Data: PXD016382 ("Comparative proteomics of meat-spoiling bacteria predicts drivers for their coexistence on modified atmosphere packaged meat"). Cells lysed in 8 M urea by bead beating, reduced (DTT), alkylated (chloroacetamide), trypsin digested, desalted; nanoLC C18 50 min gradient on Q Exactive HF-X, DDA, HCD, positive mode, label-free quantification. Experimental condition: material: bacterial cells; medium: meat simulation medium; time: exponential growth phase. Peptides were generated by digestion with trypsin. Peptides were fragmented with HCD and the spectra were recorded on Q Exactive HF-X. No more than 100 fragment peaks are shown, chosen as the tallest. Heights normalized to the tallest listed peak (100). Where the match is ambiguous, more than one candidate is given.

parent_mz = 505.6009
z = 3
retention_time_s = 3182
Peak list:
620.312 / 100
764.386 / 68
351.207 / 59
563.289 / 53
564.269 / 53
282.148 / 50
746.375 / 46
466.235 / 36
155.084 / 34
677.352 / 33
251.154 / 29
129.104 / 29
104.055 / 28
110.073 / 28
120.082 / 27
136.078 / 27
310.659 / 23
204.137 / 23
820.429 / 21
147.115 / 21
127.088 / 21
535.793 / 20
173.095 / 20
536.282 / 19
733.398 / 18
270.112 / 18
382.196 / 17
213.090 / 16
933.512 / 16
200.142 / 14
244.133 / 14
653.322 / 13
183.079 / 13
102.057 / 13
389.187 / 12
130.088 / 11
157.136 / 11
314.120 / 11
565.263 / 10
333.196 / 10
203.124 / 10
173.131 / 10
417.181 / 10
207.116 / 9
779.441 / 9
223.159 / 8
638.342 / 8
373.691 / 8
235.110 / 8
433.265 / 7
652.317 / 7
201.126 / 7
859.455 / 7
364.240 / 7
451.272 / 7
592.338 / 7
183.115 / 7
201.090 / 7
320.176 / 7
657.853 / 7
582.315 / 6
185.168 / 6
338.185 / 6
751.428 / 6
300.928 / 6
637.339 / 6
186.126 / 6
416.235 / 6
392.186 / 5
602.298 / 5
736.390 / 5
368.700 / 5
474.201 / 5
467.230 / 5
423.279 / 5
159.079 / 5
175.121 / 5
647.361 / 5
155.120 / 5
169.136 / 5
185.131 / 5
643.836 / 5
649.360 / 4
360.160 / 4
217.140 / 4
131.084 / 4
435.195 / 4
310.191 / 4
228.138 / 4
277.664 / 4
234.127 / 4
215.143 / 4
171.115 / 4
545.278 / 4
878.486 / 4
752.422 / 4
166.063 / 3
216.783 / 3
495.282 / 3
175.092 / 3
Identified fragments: 620.312 (y6), 764.386 (b7-H2O), 351.207 (y3), 563.289 (y5), 564.269 (b5-H2O), 282.148 (y5^2), 466.235 (y4), 155.084 (internal GP), 677.352 (b6-H2O), 251.154 (internal LH), 129.104 (y1-H2O), 104.055 (immonium M), 110.073 (immonium H), 120.082 (immonium F), 310.659 (y6^2), 204.137 (y2), 820.429 (y8), 147.115 (y1), 127.088 (internal GP-CO), 535.793 (y10^2), 173.095 (a2), 733.398 (y7), 270.112 (internal GPD), 382.196 (internal MLH), 213.090 (internal PD), 933.512 (y9), 183.079 (b2-H2O), 102.057 (a1), 130.088 (y1-NH3), 314.120 (b3-H2O), 333.196 (y3-H2O), 173.131 (internal LS-CO), 417.181 (internal GPDF), 223.159 (internal LH-CO), 201.126 (internal LS), 364.240 (internal LHL), 451.272 (internal LHLS), 592.338 (y11^2), 183.115 (internal LS-H2O), 201.090 (b2), 320.176 (internal HLS-H2O), 657.853 (y12^2), 338.185 (internal HLS), 186.126 (y2-H2O), 602.298 (y6-H2O), 360.160 (internal PDF), 171.115 (internal IG), 545.278 (y5-H2O), 495.282 (internal MLHL)
Assignment: EAMLHLSIGPDFGK
Certainty: very strong, 99%
Formula: C68H107N17O20S | Monoisotopic mass: 1513.7599 Da | Error: +13.8 ppm | Intensity explained: 72% | Protein: Serine hydrolase domain-containing protein (RAK27_01335, A0AAW9K1T9) | Residues: 125-138 | Species: Carnobacterium maltaromaticum